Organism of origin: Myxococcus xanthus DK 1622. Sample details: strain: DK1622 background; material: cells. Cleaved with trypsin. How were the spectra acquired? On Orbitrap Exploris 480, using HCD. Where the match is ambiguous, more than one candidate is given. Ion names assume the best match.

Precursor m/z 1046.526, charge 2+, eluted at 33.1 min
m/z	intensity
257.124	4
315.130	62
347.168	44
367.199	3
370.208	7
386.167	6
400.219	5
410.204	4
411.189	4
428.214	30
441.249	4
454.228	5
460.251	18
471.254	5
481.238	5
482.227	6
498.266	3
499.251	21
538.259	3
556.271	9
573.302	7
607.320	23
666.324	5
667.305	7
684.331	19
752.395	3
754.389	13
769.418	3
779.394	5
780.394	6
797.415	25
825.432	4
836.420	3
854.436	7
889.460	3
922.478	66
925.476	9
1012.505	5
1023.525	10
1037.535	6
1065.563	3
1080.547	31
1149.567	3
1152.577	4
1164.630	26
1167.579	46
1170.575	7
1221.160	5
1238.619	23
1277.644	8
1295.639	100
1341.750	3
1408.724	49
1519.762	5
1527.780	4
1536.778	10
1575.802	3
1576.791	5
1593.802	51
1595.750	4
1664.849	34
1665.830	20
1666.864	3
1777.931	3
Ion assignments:
257.124: int AGQ
315.130: b3
347.168: y3
370.208: int LAGQ
400.219: a4
410.204: b4-H2O
411.189: b4-NH3
428.214: b4
460.251: y4
471.254: a5
481.238: b5-H2O
482.227: b5-NH3
499.251: b5
538.259: b6-H2O
556.271: b6
607.320: y5
666.324: b7-H2O
667.305: b7-NH3
684.331: b7
754.389: y6
769.418: a8
780.394: b8-NH3
797.415: b8
825.432: y7
836.420: b9-H2O
854.436: b9
889.460: y18++
922.478: y8
925.476: b10
1012.505: b11
1023.525: y9
1080.547: y10
1149.567: y11-H2O
1167.579: y11
1170.575: b13
1238.619: y12
1295.639: y13
1408.724: y14
1519.762: y15-NH3
1536.778: y15
1575.802: y16-H2O
1593.802: y16
1664.849: y17
1777.931: y18
Candidate: DQALAGQLGASGTPAFFIN(+0.98)GR
ID confidence: 0.90
Alternatives: none in contention
PTMs: deamidation on N19
Elemental formula: C92H142N26O30
Matched intensity: 86%
Protein: DSBA-like thioredoxin domain protein (MXAN_3206, Q1D7G6)
Residues: 79-99
Taxon: Myxococcus xanthus
Neutral mass: 2091.037 Da
Order not fixed by the main ion series: D1-A3, N19-R21